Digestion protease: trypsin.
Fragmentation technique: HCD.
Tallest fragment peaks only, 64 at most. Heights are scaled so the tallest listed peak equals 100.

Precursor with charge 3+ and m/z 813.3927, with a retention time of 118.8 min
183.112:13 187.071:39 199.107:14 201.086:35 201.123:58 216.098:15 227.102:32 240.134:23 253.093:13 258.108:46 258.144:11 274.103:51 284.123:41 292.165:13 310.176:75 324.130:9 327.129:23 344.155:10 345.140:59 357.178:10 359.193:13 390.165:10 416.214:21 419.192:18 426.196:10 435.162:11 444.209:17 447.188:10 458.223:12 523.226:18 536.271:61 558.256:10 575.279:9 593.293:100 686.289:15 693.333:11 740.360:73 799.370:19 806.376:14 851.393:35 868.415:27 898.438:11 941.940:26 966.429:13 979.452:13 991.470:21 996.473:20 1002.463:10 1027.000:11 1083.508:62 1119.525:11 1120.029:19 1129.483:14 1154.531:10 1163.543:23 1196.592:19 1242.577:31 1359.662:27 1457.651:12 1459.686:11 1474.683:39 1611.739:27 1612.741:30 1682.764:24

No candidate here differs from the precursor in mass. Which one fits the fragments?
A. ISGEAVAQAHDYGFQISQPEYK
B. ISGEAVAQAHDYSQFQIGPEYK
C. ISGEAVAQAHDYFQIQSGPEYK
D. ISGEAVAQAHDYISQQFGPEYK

ISGEAVAQAHDYISQQFGPEYK (D). Matches among the b and y ions: 13 for A, 15 for B, 14 for C and 18 for D.

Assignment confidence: 0.99
Ion assignments:
y2 310.176
y4 536.271
y5 593.293
y6 740.360
y7 868.415
y8 996.473
y9 1083.508
y10 1196.592
y11 1359.662
y12 1474.683
y13 1611.739
y13++ 806.376
y14 1682.764
y20++ 1119.525
b2 201.123
b3 258.144
b5 458.223
b12 1242.577
y2-H2O 292.165
y5-H2O 575.279
y7-NH3 851.393
y7-NH3++ 426.196
y8-NH3 979.452
y12-NH3 1457.651
y21-NH3++ 1154.531
b2-H2O 183.112
b3-H2O 240.134
b19-H2O++ 991.470
internal-GE 187.071
internal-PE-CO 199.107
internal-EA 201.086
internal-SQ 216.098
internal-PE 227.102
internal-HD 253.093
internal-GEA 258.108
internal-SGE 274.103
internal-GPE 284.123
internal-AHD 324.130
internal-SQQ 344.155
internal-SGEA 345.140
internal-GEAV 357.178
internal-PEY 390.165
internal-GPEY 447.188
y20++ M+1 1120.029
y13 M+1 1612.741